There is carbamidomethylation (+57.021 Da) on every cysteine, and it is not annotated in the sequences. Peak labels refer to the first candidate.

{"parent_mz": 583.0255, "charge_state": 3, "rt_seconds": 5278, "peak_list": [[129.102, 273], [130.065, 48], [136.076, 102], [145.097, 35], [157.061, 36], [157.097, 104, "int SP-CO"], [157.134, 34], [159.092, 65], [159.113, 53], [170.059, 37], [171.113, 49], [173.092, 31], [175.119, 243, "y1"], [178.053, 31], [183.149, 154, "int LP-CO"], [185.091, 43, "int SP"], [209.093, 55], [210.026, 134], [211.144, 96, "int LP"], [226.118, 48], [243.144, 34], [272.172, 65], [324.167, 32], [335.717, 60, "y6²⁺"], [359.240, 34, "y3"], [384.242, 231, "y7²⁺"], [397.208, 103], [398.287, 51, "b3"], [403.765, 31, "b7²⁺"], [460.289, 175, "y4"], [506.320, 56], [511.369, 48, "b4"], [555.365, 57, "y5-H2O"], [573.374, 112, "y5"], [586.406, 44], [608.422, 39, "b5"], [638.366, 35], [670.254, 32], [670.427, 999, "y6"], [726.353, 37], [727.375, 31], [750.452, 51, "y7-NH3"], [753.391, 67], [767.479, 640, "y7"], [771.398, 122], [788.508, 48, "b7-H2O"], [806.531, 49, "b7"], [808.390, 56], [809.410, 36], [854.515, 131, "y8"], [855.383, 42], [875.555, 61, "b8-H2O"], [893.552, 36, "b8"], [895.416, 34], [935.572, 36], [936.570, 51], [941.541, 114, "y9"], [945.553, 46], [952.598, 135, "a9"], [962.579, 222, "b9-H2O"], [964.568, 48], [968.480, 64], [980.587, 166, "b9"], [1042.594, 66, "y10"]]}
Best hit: KLRLPPTSSPPLTLAR
Match probability: 99%
PTMs: none
Elemental formula: C79H139N23O21
Theoretical neutral mass: 1746.0516 Da
Organism: Leishmania tarentolae

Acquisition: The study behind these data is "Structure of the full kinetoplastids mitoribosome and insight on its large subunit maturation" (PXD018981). Organisms in this study: Leishmania tarentolae and Trypanosoma cruzi cruzi. Proteolysis was carried out with trypsin. Fragmentation: HCD; instrument: Q Exactive.